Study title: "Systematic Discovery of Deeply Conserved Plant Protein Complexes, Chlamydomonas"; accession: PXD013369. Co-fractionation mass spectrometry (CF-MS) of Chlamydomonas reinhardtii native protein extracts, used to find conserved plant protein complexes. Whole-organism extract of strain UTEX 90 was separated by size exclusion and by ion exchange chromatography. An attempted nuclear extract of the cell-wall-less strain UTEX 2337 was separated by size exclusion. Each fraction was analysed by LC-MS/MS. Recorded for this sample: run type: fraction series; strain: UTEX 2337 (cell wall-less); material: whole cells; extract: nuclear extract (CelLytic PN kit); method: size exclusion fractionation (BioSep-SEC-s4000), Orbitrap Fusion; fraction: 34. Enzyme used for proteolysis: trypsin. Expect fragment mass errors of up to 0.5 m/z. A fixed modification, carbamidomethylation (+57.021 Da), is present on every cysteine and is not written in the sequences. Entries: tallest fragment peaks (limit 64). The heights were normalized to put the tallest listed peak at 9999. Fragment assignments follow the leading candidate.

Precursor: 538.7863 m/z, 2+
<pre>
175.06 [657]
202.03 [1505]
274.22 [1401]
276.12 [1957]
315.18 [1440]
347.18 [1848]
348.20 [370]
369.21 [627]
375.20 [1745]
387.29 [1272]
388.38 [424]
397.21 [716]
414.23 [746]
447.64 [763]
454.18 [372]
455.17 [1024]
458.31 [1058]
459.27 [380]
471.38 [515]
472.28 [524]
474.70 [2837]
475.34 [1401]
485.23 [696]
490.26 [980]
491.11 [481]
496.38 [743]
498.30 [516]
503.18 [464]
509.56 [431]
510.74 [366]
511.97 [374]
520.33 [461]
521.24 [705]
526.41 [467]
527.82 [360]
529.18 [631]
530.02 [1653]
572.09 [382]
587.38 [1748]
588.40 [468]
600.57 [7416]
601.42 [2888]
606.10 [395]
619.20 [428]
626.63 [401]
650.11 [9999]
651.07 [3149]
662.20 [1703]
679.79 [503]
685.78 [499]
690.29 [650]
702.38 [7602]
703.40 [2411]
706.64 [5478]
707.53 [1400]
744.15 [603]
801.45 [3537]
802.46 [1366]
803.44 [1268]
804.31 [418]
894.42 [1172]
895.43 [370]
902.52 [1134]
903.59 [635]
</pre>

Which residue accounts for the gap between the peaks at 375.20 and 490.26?
That is a gap of 115.06, so it matches aspartate (D) (residue mass 115.03).

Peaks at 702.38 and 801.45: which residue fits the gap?
Subtraction gives 99.07, which matches the residue mass of valine (V) (99.07).

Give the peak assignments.
702.38 (y6); 801.45 (y7); 474.70 (y8 2+); 703.40 (y6 isotope); 276.12 (b3); 347.18 (a4); 587.38 (y5); 375.20 (b4); 530.02 (precursor-H2O 2+); 274.22 (y2); 802.46 (y7 isotope); 387.29 (y3); 803.44 (b8); 902.52 (b9); 458.31 (y4); 490.26 (b5); 175.06 (y1); 690.29 (b7); 903.59 (b9 isotope); 369.21 (y3-H2O); 472.28 (b5-H2O); 588.40 (y5 isotope); 619.20 (b6); 388.38 (y3 isotope); 804.31 (b8 isotope); 459.27 (y4 isotope)

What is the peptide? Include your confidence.
AGFVDEALVR
Confidence in the match: almost certain, 99%
Alternative assignments: none

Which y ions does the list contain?
y1, y2, y3, y4, y5, y6, y7 and y8.